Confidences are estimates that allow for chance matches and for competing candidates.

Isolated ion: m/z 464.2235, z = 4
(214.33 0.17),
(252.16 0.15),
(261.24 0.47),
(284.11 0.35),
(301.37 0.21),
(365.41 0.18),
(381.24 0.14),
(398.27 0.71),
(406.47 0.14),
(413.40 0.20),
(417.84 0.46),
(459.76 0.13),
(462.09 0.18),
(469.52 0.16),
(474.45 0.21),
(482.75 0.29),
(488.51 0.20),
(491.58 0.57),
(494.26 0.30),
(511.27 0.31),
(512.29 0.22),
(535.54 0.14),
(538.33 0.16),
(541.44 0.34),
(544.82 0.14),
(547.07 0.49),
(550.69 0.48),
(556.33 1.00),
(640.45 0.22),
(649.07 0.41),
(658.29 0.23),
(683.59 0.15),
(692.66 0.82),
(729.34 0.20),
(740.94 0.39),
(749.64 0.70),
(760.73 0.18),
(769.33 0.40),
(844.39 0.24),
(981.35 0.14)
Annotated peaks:
- y2+, 261.24
- y3+, 398.27
- y4+, 511.27
- y5+, 658.29
- y6+, 729.34
- y7+, 844.39
- y8+, 981.35
- y8++, 491.58
- y10++, 649.07
- y11++, 692.66
- y11+++, 462.09
- y12++, 749.64
- y3-NH3+, 381.24
- prec-H2O++++, 459.76
Candidate: GLWNSWEHDAFIHNK
Estimated confidence: near certain
Mods: none | Chemical formula: C86H116N24O23 | Share of listed intensity explained: 42% | Cleavages seen: 10 of 14 | Source protein: N-acetyl-S-alkylcysteine sulfoxide monooxygenase (cmoJ, O34974) | Position in protein: 161-175 | Neutral mass: 1852.865 Da | Residues whose order the peaks leave open: G1-W3, W6-E7, N14-K15

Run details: Material from Bacillus subtilis subsp. subtilis NCIB 3610 = ATCC 6051 = DSM 10 was analysed. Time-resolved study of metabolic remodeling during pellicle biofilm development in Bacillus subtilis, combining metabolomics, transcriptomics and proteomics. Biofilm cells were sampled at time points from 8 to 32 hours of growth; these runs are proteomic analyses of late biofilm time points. The sample: strain: NCIB 3610; material: pellicle biofilm cells; time: 28 h. The peptides result from digestion with trypsin. The fragmentation method was HCD. Low-resolution MS/MS; allow 0.5 m/z on fragment masses.